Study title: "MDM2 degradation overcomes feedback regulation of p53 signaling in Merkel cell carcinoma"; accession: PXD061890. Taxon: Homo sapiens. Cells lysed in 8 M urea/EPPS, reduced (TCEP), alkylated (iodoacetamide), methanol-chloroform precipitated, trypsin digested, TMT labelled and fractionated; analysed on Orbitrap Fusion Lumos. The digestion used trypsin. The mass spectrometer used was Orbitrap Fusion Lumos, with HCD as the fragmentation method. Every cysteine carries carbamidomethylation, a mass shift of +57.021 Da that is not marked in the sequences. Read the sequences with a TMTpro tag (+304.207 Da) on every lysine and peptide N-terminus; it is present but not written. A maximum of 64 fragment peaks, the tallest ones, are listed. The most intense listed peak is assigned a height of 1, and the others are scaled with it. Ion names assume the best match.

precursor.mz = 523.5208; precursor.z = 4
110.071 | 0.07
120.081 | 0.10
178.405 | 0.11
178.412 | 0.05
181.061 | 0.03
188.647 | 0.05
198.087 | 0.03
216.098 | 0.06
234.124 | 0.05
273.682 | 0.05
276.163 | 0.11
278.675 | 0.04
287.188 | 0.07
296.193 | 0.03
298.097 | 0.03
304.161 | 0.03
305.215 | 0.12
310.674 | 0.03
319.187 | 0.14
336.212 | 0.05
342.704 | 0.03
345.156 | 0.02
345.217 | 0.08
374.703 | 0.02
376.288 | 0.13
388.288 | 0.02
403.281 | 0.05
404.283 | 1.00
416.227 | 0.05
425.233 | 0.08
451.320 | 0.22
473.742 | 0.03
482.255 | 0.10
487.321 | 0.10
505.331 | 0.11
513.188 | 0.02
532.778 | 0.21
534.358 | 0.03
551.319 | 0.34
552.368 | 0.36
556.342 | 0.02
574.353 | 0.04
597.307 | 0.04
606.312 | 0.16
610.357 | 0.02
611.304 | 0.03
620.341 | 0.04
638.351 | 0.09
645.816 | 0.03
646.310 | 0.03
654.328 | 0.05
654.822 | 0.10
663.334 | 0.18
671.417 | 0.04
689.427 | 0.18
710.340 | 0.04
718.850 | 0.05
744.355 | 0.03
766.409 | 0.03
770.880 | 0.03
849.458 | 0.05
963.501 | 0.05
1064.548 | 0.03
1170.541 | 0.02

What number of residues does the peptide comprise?
It has 12 residues.

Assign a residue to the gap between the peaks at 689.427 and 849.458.
It works out to 160.031, which fits cysteine (C) with carbamidomethylation (residue mass 160.031).

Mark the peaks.
- y1 +K, 451.320
- y2 +T, 552.368
- y3 +H, 689.427
- y3^2, 345.217
- y4 +C, 849.458
- y4^2, 425.233
- y5 +N, 963.501
- y5^2, 482.255
- y6 +T, 1064.548
- y6^2, 532.778
- y7^2 +F, 606.312
- y8^2 +N, 663.334
- y10^2 +SQ, 770.880
- b1 +V, 404.283
- b2 +M(+15.99), 551.319
- b3 +S, 638.351
- b4 +Q, 766.409
- y2-18, 534.358
- y3-18, 671.417
- y3-18^2, 336.212
- y4-18^2, 416.227
- y5-17^2, 473.742
- y7-18^2, 597.307
- y8-18^2, 654.328
- y8-17^2, 654.822
- y9-17^2, 718.850
- b2-64, 487.321
- b3-64, 574.353
- b3-18, 620.341
- a1, 376.288
- a3, 610.357
- SQ-18 internal, 198.087
- SQ internal, 216.098
- CH internal, 298.097
- TNCH internal, 513.188
- imm. H, 110.071
- imm. F, 120.081
- whole tag, 305.215

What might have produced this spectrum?
VM(+15.99)SQNFTNCHTK
Reliability: 0.99
Lower-ranked matches: none close

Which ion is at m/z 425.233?
m/z 425.233 corresponds to y4^2, i.e. the last 4 residues (CHTK), charge 2+.

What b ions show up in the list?
b1, b2, b3 and b4.

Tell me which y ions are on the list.
y1, y2, y3, y4, y5, y6, y7, y8 and y10.

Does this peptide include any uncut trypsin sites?
None.